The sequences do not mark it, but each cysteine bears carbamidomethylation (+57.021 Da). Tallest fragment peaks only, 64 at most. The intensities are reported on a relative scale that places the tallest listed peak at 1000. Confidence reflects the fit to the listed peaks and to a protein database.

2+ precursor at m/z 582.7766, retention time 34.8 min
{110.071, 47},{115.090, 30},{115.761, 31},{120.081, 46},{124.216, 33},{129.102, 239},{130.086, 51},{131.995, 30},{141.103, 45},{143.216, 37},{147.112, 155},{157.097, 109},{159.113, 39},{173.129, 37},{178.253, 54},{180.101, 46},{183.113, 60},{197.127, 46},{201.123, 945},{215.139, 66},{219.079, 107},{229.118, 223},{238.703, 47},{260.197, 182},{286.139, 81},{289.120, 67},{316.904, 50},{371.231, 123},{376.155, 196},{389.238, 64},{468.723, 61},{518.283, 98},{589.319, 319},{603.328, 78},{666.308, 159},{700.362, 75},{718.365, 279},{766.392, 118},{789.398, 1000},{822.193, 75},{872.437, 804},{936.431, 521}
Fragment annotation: 147.112 [y1 +K], 260.197 [y2 +L], 389.238 [y3 +E], 518.283 [y4 +E], 589.319 [y5 +A], 718.365 [y6 +E], 789.398 [y7 +A], 936.431 [y8 +M(ox)], 468.723 [y8^2], 229.118 [b2 +DI], 376.155 [b3 +M(ox)], 129.102 [y1-H2O], 130.086 [y1-NH3], 371.231 [y3-H2O], 872.437 [y8-CH4SO], 201.123 [a2], 219.079 [M(ox)A internal]
Sequence: DIM(ox)AEAEELK
ID confidence: confident
Modified residues: oxidation on M3
Elemental formula: C48H81N11O20S
Monoisotopic mass: 1163.5380 Da
Precursor error: +0.6 ppm
Explained intensity: 78%
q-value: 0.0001
Species: Staphylococcus aureus
Stretches of unproven order: D1-I2

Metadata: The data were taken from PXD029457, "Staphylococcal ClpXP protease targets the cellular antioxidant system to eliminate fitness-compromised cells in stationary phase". The sample material stems from Staphylococcus aureus. The digest was prepared with trypsin. Instrument for these spectra: Orbitrap Fusion Lumos.